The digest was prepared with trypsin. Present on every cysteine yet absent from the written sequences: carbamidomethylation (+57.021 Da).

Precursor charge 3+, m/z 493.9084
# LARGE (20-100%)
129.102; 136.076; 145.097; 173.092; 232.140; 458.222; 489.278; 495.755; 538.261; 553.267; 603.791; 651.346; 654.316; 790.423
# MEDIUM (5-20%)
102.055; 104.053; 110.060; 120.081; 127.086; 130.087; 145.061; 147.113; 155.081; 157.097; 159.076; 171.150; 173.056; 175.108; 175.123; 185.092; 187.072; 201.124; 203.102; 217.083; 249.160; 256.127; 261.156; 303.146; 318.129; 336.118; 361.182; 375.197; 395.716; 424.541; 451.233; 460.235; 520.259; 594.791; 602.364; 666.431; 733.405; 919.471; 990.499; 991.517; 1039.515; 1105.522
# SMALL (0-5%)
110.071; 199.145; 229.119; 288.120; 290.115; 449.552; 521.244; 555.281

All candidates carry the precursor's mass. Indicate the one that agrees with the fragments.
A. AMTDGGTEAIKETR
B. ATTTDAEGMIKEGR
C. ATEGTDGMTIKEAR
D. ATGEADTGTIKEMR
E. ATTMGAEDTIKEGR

Answer: B (ATTTDAEGMIKEGR). b and y ions matched: 1 for A, 16 for B, 5 for C, 2 for D and 7 for E.

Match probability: 99%
Labelled peaks: 102.055 imm E, 104.053 imm M, 145.097 a2, 155.081 b2-H2O, 159.076 int. DA-CO, 173.092 b2, 175.108 int. TT-CO, 185.092 int. TT-H2O, 187.072 int. DA, 203.102 int. TT, 217.083 int. TD, 232.140 y2, 256.127 b3-H2O, 288.120 int. TDA, 318.129 int. TTD, 361.182 y3, 395.716 y7 2+, 451.233 y8-H2O 2+, 460.235 y8 2+, 489.278 y4, 495.755 y9 2+, 553.267 y10 2+, 594.791 y11-H2O 2+, 602.364 y5, 603.791 y11 2+, 654.316 y12 2+, 733.405 y6, 790.423 y7, 919.471 y8, 990.499 y9, 1105.522 y10